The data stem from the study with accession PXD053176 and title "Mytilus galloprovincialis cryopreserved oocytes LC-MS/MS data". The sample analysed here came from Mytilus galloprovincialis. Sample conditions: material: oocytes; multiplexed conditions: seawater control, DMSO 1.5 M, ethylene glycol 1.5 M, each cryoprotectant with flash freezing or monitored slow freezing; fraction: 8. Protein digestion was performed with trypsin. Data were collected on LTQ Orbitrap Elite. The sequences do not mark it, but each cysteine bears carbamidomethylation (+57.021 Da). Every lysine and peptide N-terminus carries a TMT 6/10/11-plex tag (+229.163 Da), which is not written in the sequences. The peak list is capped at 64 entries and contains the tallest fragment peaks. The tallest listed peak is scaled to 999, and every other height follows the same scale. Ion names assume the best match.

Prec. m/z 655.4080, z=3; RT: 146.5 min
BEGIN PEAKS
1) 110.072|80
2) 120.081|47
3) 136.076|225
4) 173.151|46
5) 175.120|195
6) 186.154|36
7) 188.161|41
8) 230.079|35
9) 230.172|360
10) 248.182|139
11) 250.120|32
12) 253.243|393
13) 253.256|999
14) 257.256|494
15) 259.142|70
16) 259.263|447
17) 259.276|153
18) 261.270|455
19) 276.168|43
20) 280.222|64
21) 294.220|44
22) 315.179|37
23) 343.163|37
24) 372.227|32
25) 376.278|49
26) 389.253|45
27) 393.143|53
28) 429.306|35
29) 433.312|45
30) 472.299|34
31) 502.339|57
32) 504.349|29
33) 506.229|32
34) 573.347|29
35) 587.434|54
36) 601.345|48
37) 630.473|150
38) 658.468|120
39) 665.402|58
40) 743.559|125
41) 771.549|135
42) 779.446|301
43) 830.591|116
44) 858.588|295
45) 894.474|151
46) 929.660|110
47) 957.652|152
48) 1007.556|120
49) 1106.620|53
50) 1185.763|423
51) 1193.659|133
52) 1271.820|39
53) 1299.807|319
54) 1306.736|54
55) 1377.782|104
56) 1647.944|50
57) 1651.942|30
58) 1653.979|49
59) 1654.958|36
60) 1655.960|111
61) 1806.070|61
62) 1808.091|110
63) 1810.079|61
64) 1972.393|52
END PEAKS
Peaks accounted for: 175.120: y1, 276.168: y2, 389.253: y3, 502.339: y4, 665.402: y5, 779.446: y6, 894.474: y7, 1007.556: y8, 1106.620: y9, 1193.659: y10, 1306.736: y11, 1377.782: y12, 587.434: b1, 294.220: b1^2+, 658.468: b2, 771.549: b3, 858.588: b4, 957.652: b5, 1185.763: b7, 1299.807: b8, 259.142: y2-NH3, 372.227: y3-NH3, 630.473: a2, 743.559: a3, 830.591: a4, 929.660: a5, 1271.820: a8, 230.079: internal-DN, 343.163: internal-LDN, 393.143: internal-DNY, 506.229: internal-LDNY, 136.076: immonium Y, 230.172: cleaved tag
Match: KALSVLDNYLLTR - high
Modifications: only the fixed ones
Chemical formula: C84[13C]8H156N20[15N]2O24
Precursor mass error: +7.6 ppm
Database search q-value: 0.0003
Protein: Elongation factor 1-gamma (MGAL_10B038562, A0A8B6FH66)
Location: 133-145
Organism: Mytilus galloprovincialis